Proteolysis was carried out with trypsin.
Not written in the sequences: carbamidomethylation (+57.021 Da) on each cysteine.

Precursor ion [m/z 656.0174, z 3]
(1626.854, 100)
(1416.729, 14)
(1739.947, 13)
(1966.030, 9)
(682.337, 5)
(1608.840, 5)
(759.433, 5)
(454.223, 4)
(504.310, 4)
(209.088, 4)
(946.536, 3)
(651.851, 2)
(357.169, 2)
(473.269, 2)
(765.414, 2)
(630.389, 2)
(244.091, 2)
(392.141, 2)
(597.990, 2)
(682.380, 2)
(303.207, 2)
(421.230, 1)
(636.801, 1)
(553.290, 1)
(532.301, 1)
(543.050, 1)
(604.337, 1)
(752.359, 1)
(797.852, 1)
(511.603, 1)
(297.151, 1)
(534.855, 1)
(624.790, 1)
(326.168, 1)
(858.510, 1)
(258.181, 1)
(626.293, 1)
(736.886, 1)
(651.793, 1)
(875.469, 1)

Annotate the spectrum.
630.389 [y5] | 759.433 [y6 +E] | 858.510 [y7 +V] | 473.269 [y8(2+) +S] | 1416.729 [y12] | 765.414 [y13(2+) +I] | 1626.854 [y14 +P] | 1739.947 [y15 +I] | 1608.840 [y14-H2O] | 209.088 [b2-H2O] | 1966.030 [p] | 244.091 [int DQ] | 326.168 [int PID] | 682.337 [int PIDQVE]

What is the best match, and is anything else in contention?
EPIPIDQVESVEDIVKR - 99%

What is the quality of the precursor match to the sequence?
From the calculated m/z, 656.0212, an error of -5.8 ppm follows.

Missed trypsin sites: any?
1 missed: after K16.

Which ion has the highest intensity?
m/z 1626.854 is due to y14, that is, the last 14 residues (PIDQVESVEDIVKR), charge 1+.

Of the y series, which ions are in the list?
y5, y6, y7, y8, y12, y13, y14 and y15.